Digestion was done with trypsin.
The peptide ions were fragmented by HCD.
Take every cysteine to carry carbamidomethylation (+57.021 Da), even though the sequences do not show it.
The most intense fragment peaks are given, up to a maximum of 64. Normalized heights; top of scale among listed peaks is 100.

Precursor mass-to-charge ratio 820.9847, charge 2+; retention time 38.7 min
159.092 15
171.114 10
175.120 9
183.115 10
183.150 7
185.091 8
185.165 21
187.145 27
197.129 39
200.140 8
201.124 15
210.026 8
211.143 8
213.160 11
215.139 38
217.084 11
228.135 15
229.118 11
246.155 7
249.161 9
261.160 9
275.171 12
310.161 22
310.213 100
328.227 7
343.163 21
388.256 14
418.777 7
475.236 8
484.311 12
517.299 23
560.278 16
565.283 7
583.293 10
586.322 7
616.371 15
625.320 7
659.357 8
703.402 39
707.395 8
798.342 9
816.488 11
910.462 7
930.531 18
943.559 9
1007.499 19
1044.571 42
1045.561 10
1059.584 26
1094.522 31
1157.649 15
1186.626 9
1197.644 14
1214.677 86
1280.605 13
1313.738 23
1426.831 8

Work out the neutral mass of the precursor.
From (m/z − 1.00728) × 2 we get 1639.955 Da.

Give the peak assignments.
- y2, 275.171
- y3, 388.256
- y4, 517.299
- y5, 616.371
- y6, 703.402
- y7, 816.488
- y8, 930.531
- y9, 1044.571
- y10, 1157.649
- y11, 1214.677
- y12, 1313.738
- y13, 1426.831
- b2, 215.139
- b3, 328.227
- b5, 484.311
- y11-NH3, 1197.644
- b2-H2O, 197.129
- b3-H2O, 310.213
- a2, 187.145
- int. GL, 171.114
- int. LS-H2O, 183.115
- int. LV-CO, 185.165
- int. LN-CO, 200.140
- int. LS, 201.124
- int. LV, 213.160
- int. LN, 228.135
- int. VE, 229.118

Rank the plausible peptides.
LTLVGLNNLSVELQK
Posterior probability: 0.99

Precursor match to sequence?
The calculated m/z is 820.9827, so the error is +2.4 ppm.

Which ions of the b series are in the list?
b2, b3 and b5.

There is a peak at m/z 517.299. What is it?
m/z 517.299 is identified as y4, representing the last 4 residues (ELQK), charge 1+.

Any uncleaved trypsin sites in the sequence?
None.